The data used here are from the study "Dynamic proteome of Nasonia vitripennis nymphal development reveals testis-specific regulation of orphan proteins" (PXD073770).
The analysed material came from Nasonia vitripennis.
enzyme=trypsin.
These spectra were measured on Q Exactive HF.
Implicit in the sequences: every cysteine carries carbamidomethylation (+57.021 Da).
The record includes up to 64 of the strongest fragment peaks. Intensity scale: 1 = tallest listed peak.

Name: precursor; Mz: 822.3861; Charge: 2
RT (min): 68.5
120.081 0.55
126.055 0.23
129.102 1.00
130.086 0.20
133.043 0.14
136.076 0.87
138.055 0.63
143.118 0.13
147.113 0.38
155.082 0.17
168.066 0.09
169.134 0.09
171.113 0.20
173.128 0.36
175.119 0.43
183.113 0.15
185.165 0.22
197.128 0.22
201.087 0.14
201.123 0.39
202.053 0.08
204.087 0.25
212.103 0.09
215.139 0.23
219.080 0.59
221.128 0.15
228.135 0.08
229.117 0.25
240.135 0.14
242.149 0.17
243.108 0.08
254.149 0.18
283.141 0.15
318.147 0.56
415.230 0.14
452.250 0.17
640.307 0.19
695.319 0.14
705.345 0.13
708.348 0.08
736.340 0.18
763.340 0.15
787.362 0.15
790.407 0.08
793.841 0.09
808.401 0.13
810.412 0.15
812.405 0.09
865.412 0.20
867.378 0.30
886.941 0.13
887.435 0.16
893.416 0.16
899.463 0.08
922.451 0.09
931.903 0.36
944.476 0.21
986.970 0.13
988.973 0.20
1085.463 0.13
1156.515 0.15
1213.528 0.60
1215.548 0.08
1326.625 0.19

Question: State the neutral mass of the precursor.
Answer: It comes to 1642.758 Da, via (m/z − 1.00728) × 2.

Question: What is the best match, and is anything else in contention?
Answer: AM[+15.9949]VIGACDGLGMAFSK
Confidence: 0.99

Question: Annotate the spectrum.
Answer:
120.081  Imm-F
129.102  y1-H2O
130.086  y1-NH3
133.043  Imm-C(cam)
147.113  y1
155.082  b2-CH4SO
219.080  b2
228.135  int GLG
242.149  int IGA
254.149  b3-CH4SO
318.147  b3
452.250  y4
640.307  y6
810.412  y8
1085.463  y10
1156.515  y11
1213.528  y12
1326.625  y13

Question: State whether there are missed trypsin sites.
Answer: There are none.

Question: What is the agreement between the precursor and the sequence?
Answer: The mass error is +3.6 ppm, as the calculated m/z is 822.3831.

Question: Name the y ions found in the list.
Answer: y1, y4, y6, y8, y10, y11, y12 and y13.